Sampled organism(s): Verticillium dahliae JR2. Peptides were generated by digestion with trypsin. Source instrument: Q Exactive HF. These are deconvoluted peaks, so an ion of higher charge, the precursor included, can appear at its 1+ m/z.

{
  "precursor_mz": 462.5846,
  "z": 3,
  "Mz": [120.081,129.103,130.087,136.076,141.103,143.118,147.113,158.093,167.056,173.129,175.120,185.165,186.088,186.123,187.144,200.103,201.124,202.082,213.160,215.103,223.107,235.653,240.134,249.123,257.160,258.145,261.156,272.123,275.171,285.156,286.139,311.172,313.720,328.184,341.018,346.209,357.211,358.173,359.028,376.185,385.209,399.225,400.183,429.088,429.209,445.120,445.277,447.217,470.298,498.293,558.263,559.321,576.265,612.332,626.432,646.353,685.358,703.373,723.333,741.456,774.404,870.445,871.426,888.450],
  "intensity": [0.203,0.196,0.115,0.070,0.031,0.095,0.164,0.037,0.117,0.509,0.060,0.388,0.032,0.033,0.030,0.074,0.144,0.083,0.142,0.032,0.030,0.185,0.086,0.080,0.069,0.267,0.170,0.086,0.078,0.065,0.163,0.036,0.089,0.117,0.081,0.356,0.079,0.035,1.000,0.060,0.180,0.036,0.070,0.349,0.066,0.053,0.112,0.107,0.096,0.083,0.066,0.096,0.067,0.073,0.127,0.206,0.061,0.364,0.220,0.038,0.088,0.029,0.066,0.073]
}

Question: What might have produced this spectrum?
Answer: {"IVDGINAGSNVAQK": "99%"}

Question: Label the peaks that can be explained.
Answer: 129.103 is y1-18, 130.087 is y1-17, 147.113 is y1, 185.165 is a2, 213.160 is b2, 257.160 is y2-18, 258.145 is y2-17, 272.123 is internal VDG, 275.171 is y2, 285.156 is internal GIN, 286.139 is internal DGI, 328.184 is b3, 346.209 is y3, 357.211 is a4, 358.173 is internal GSNV, 385.209 is b4, 400.183 is internal DGIN, 445.277 is y4, 470.298 is a5, 498.293 is b5, 559.321 is y5, 612.332 is b6, 646.353 is y6, 685.358 is y7-18, 703.373 is y7, 774.404 is y8, 870.445 is y9-18, 871.426 is y9-17, 888.450 is y9

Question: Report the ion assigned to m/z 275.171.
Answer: The signal at m/z 275.171 corresponds to y2, namely the last 2 residues (QK), charge 1+.